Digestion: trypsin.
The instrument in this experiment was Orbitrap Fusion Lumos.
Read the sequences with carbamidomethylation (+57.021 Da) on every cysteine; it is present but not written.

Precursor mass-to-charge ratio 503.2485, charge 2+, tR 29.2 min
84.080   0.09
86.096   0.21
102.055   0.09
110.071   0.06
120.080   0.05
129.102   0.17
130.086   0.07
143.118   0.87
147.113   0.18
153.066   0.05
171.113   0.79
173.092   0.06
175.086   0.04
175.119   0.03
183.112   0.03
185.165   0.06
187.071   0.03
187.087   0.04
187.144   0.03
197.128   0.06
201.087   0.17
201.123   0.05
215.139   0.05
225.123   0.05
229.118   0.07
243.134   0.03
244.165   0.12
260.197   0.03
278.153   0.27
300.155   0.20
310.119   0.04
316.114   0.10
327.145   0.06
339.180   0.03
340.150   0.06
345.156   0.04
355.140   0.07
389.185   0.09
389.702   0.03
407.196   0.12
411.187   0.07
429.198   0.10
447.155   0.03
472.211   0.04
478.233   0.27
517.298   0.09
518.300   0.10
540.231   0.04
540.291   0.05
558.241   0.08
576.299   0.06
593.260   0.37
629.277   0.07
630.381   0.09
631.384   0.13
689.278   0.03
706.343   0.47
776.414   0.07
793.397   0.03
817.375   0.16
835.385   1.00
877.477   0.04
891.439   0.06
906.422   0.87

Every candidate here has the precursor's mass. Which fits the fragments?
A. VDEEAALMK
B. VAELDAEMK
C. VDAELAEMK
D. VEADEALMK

Selected: B, VAELDAEMK. Matches among the b and y ions: 3 for A, 10 for B, 5 for C and 6 for D.

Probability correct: 0.99
Peak labels:
147.113: y1+ +K
278.153: y2+ +M
407.196: y3+ +E
478.233: y4+ +A
593.260: y5+ +D
706.343: y6+ +L
835.385: y7+ +E
906.422: y8+ +A
171.113: b2+ +VA
300.155: b3+ +E
129.102: y1-H2O+
130.086: y1-NH3+
389.185: y3-H2O+
817.375: y7-H2O+
143.118: a2+
173.092: int(AE-CO)
187.071: int(DA)
201.087: int(AE)
201.123: int(LD-CO)
215.139: int(EL-CO)
225.123: int(EL-H2O)
229.118: int(LD)
243.134: int(EL)
316.114: int(DAE)
429.198: int(AELD)
447.155: int(DAEM)
84.080: Imm-K-NH3
86.096: Imm-L/I
102.055: Imm-E